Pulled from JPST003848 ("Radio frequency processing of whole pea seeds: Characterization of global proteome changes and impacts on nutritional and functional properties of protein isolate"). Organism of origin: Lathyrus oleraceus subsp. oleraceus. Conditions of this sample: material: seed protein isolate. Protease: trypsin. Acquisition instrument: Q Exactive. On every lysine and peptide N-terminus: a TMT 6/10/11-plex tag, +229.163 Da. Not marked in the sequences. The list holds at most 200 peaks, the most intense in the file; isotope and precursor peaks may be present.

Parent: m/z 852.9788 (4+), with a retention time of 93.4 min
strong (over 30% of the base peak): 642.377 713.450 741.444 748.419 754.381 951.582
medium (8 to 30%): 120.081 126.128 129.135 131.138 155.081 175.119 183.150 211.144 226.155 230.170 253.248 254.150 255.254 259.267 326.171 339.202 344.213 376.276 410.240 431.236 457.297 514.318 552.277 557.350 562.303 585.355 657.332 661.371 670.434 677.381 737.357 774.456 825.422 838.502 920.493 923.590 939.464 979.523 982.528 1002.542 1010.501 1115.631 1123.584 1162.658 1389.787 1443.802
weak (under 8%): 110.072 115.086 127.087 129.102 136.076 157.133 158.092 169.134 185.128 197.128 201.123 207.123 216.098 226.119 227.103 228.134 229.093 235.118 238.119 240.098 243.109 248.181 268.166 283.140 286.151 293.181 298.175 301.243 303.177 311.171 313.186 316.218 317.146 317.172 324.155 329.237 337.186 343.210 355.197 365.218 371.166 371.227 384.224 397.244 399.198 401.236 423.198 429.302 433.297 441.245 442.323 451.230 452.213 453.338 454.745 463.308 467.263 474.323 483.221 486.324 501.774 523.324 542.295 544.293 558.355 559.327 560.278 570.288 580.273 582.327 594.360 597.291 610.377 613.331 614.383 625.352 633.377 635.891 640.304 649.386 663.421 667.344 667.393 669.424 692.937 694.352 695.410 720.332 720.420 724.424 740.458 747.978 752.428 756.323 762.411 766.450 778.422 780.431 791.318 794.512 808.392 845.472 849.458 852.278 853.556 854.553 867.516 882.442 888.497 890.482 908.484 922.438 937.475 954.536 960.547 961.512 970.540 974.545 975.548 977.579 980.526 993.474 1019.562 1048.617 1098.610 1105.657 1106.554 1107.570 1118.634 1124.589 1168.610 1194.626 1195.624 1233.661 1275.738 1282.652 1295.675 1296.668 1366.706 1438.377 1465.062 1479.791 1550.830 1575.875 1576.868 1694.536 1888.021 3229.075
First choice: NLQGVPLPGVTGGTPIQALATALANAPPEQQR
How sure: very high, 99%
Other possibilities: nothing close
Modified residues: only the fixed ones; Error: +3.9 ppm; Bonds covered: 23 of 31; Protein: Polyadenylate-binding protein (KIW84_051447, A0A9D4WMI5); Position in protein: 510-541; Organism: Pisum sativum
Marked peaks: reporter (126.128); internal-PG-CO (127.087); reporter (129.135); reporter (131.138); internal-PG (155.081); internal-AL-CO (157.133); y1-NH3+ (158.092); internal-VP-CO (169.134); y1+ (175.119); internal-PL-CO (183.150); internal-AL (185.128); internal-VP (197.128); internal-VT (201.123); internal-PL (211.144); internal-TGG (216.098); internal-PE (227.103); whole tag (230.170); internal-GVP (254.150); internal-LPG (268.166); internal-NAP (283.140); y2-NH3+ (286.151); y2+ (303.177); internal-IQA (313.186); a1+ (316.218); internal-TGGT (317.146); internal-PPE (324.155); internal-PIQ (339.202); b1+ (344.213); internal-PGVT (355.197); internal-PLPG (365.218); internal-QALA (384.224); internal-PIQA (410.240); a2+ (429.302); y3+ (431.236); internal-PPEQ (452.213); b2+ (457.297); internal-PEQQ (483.221); internal-PIQAL (523.324); y4+ (560.278); internal-PPEQQ (580.273); b3+ (585.355); internal-PIQALA (594.360); a4+ (614.383); b4-NH3+ (625.352); y5-NH3+ (640.304); b4+ (642.377); y5+ (657.332); a5+ (713.450); b5-NH3+ (724.424); y6-NH3+ (737.357); b5+ (741.444); y6+ (754.381); y7-NH3+ (808.392); y7+ (825.422); b6+ (838.502); y8-NH3+ (922.438); a7+ (923.590); y8+ (939.464); b7+ (951.582); y9-NH3+ (993.474); y9+ (1010.501); b9+ (1105.657); y10-NH3+ (1106.554); y10+ (1123.584); y10+ iso1 (1124.589); y11+ (1194.626); y11+ iso1 (1195.624); y12+ (1295.675); y12+ iso1 (1296.668); y13+ (1366.706); y14+ (1479.791); y15+ (1550.830)
Probably co-isolated: NGIYAPHWNINANSLLYVIR, charge 3, m/z 853.14; its peaks: b2+ (401.236); b3+ (514.318); y5+ (663.421); b4+ (677.381); b5+ (748.419); b6+ (845.472); y8+ (977.579); b7+ (982.528); y9+ (1048.617); y10+ (1162.658); b8+ (1168.610); y11+ (1275.738); b9+ (1282.652); y12+ (1389.787)